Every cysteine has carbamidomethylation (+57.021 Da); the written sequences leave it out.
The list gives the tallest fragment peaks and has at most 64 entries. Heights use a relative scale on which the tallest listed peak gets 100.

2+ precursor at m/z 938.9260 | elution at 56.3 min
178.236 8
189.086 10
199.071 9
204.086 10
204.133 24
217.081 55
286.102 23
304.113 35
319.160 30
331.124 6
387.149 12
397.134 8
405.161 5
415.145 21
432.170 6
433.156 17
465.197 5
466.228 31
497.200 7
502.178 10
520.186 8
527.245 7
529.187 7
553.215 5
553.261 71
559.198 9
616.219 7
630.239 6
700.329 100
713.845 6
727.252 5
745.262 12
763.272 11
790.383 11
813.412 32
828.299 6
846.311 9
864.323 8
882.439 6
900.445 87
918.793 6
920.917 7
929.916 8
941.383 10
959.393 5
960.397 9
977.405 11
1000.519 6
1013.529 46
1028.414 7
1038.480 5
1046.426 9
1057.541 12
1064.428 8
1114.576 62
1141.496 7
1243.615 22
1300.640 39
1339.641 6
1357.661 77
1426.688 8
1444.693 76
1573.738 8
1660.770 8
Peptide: TDSESGGETLSIFSFDGK
P(correct): 99%
Modifications: none
Formula: C80H121N19O33
Calculated monoisotopic mass: 1875.8374 Da
Matched intensity: 86%
Backbone bonds with an ion: 15 of 17
Order not shown by the fragments: T1-D2, G17-K18
Labelled peaks: 204.133 [y2], 319.160 [y3], 466.228 [y4], 553.261 [y5], 700.329 [y6], 813.412 [y7], 900.445 [y8], 1013.529 [y9], 1114.576 [y10], 1243.615 [y11], 1300.640 [y12], 1357.661 [y13], 1444.693 [y14], 1573.738 [y15], 1660.770 [y16], 217.081 [b2], 304.113 [b3], 433.156 [b4], 520.186 [b5], 763.272 [b8], 864.323 [b9], 977.405 [b10], 1064.428 [b11], 882.439 [y8-H2O], 1339.641 [y13-H2O], 1426.688 [y14-H2O], 713.845 [y14-H2O++], 199.071 [b2-H2O], 286.102 [b3-H2O], 415.145 [b4-H2O], 502.178 [b5-H2O], 559.198 [b6-H2O], 616.219 [b7-H2O], 745.262 [b8-H2O], 846.311 [b9-H2O], 959.393 [b10-H2O], 1046.426 [b11-H2O], 189.086 [a2], 405.161 [a4], 929.916 [prec-H2O++], 331.124 [int(ESGG)], 497.200 [int(FSFD)]

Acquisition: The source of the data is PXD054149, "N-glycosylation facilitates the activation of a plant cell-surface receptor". organism=Arabidopsis thaliana. Sample details: material: seedlings, MIK2-HA gel band; genotype: 35S::MIK2-HA overexpression; time: 2 weeks; medium: 1/2 MS plates; extract: anti-HA immunoprecipitation, in-gel trypsin digest. Cleaved with trypsin. Fragment spectra were generated by HCD and measured on Orbitrap Fusion Lumos.